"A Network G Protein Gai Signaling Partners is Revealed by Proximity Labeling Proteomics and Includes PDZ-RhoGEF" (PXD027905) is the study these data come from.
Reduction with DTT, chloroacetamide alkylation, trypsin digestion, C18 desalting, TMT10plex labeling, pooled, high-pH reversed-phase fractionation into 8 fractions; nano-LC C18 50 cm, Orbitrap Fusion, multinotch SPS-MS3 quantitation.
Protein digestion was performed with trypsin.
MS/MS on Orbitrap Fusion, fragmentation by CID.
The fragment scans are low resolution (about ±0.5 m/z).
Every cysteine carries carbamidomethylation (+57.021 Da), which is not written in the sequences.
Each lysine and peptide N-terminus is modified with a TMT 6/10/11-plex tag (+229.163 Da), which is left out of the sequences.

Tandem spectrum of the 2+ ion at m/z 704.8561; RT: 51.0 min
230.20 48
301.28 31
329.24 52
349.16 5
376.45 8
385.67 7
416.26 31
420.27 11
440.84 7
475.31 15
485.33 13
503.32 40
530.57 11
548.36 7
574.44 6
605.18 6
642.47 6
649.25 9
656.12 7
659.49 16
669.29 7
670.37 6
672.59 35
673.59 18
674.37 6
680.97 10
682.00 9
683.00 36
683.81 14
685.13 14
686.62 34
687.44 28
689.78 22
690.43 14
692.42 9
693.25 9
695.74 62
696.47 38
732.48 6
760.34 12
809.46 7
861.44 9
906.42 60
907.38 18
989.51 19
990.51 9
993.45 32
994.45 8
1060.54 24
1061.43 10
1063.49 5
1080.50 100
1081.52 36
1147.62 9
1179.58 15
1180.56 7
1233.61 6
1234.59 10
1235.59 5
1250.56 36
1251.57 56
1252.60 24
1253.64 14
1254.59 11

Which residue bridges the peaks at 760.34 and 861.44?
Taking the difference yields 101.10, in agreement with threonine (T), residue mass 101.05.

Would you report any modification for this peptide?
None to report.

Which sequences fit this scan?
VSSPCTQASSR [near certain]

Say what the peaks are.
mz,ion
349.16,y3
420.27,y4
548.36,y5
649.25,y6
809.46,y7
906.42,y8
993.45,y9
1080.50,y10
329.24,b1
416.26,b2
503.32,b3
760.34,b5
861.44,b6
989.51,b7
1060.54,b8
1147.62,b9
1234.59,b10
1063.49,y10-17
485.33,b3-18
301.28,a1
475.31,a3
732.48,a5
695.74,parent-18^2
907.38,y8 isotope
990.51,b7 isotope
994.45,y9 isotope
1061.43,b8 isotope
1081.52,y10 isotope
1235.59,b10 isotope

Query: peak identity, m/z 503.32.
m/z: 503.32 | Ion: b3 | Description: the first 3 residues (VSS), charge 1+